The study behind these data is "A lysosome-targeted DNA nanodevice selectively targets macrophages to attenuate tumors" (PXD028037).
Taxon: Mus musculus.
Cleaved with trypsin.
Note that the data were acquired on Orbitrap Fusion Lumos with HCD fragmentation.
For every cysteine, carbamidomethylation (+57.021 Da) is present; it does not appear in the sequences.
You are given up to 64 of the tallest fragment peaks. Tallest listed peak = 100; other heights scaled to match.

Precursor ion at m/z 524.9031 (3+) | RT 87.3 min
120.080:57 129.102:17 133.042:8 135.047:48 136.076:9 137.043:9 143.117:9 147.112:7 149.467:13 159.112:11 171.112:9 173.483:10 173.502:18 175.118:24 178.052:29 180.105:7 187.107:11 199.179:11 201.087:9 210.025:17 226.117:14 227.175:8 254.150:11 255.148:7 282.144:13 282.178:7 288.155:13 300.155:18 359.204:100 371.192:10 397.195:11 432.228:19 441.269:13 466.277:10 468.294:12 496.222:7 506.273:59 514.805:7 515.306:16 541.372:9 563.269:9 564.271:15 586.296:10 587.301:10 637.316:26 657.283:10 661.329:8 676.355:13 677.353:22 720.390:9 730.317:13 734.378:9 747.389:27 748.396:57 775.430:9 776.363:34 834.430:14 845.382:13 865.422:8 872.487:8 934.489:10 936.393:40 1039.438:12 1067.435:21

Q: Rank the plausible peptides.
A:
1) LFREDDCMFPSR [99%]

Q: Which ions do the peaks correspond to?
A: {"imm(F)": 120.08, "imm(C(cam))": 133.04, "y1": 175.12, "y3^2": 180.11, "y3": 359.20, "y4": 506.27, "y5": 637.32, "b5": 661.33, "y11^2": 730.32, "b6": 776.36, "b7": 936.39, "a8": 1039.44, "b8": 1067.44}

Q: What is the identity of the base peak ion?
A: The peak at m/z 359.204 belongs to y3, i.e. the last 3 residues (PSR), charge 1+.

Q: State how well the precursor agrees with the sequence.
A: The theoretical m/z is 524.9026, which gives an error of +0.9 ppm.